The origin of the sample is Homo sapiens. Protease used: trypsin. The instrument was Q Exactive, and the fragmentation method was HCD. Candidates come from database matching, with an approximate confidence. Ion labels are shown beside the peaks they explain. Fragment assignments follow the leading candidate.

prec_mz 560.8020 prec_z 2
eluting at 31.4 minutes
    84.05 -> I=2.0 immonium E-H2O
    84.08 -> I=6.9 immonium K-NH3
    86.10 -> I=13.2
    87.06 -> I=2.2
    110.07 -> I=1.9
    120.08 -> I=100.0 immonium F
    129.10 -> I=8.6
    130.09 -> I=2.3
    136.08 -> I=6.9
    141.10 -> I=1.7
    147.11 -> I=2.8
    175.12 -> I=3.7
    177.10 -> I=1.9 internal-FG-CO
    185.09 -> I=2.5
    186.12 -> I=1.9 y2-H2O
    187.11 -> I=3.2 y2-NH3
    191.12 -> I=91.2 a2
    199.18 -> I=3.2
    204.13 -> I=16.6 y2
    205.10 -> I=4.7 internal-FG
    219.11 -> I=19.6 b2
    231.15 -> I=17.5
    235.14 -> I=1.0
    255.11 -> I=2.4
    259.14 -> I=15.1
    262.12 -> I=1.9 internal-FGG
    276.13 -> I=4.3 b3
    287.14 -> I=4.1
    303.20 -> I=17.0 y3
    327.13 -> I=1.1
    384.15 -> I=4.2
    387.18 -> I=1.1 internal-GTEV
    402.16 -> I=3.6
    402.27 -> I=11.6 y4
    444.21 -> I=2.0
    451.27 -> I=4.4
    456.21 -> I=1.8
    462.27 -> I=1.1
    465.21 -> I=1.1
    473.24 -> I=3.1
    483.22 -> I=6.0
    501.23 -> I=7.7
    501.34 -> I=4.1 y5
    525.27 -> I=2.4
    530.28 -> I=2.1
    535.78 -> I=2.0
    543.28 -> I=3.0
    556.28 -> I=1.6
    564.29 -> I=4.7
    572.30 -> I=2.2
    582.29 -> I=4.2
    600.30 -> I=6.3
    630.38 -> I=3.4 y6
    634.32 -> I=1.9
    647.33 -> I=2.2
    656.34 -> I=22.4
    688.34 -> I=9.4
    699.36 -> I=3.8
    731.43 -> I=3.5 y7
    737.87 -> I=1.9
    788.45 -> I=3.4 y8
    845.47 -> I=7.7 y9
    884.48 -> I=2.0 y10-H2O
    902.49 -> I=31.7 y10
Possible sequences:
1) AFGGGTEVVVKG [firm]
PTMs: none | Chemical formula: C50H81N13O16 | Precursor mass error: -2.7 ppm | Backbone bonds with an ion: 9 of 11 | Order taken from the database: A1-F2, K11-G12